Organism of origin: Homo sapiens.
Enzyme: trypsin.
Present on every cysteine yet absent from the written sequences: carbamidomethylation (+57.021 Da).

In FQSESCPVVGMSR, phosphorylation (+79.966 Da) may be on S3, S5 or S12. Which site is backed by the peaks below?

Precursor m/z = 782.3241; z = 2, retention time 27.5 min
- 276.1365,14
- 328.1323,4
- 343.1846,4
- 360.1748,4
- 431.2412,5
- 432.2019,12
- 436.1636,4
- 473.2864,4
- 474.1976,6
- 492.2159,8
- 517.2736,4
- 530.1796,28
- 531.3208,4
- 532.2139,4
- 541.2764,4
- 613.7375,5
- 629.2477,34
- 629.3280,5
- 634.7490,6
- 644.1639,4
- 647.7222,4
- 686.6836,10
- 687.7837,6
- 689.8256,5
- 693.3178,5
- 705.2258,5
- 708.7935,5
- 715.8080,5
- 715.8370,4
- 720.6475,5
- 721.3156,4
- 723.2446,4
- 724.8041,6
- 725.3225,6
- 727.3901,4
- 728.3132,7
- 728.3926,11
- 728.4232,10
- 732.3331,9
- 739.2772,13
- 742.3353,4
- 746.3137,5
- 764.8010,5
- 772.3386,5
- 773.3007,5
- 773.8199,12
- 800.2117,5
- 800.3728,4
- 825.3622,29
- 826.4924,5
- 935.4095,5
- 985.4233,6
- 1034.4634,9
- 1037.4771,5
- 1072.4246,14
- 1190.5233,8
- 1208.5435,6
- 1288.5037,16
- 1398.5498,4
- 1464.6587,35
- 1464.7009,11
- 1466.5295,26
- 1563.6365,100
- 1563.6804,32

S12 is the modified position, so the peptide reads FQSESCPVVGMS[Phospho]R. y4 at 530.1796, y5 at 629.2477 and y7 at 825.3622 can be explained by S12 but not by S5. The ion evidence from y4 at 530.1796, y5 at 629.2477 and y7 at 825.3622 matches a modified S12 and not a modification on S3.

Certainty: firm
What each peak is:
276.14  b2
432.20  y4-H3PO4
474.20  b4-H2O
492.22  b4
530.18  y4
629.25  y5
708.79  y12++
727.39  y7-H3PO4
728.31  y6
739.28  b6
773.30  precursor-H2O++
773.82  precursor-NH3++
825.36  y7
935.41  b8
1034.46  b9
1072.42  y9
1190.52  y11-H3PO4
1288.50  y11
1398.55  y12-H2O
1563.64  precursor